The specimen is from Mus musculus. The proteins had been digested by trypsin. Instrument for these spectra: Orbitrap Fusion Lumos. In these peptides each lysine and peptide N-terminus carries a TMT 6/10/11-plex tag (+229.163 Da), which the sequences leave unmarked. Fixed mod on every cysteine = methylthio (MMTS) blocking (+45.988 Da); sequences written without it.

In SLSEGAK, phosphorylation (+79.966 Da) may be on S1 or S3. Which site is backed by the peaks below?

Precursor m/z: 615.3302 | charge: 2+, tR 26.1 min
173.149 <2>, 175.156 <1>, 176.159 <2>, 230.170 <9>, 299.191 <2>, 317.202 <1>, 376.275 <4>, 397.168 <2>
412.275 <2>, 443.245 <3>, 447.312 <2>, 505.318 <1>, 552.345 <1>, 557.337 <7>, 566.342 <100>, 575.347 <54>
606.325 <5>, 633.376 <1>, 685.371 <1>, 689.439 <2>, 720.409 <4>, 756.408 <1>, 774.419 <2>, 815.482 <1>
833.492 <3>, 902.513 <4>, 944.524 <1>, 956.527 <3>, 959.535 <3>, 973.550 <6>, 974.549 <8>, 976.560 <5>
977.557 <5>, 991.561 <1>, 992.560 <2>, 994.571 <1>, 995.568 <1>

The modification is assigned to S1: S[Phospho]LSEGAK. Putting the modification on S1 matches b1 at 397.168, y5 at 720.409 and y6 at 833.492; putting it on S3 does not.

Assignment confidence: 99%
Peaks accounted for: 230.17 is tag ion | 376.28 is y1 | 397.17 is b1 | 412.28 is b2-H3PO4 | 447.31 is y2 | 566.34 is prec-H3PO4++ | 606.33 is prec-H2O++ | 633.38 is y4 | 685.37 is b5-H3PO4 | 720.41 is y5 | 756.41 is b6-H3PO4 | 815.48 is y6-H2O | 833.49 is y6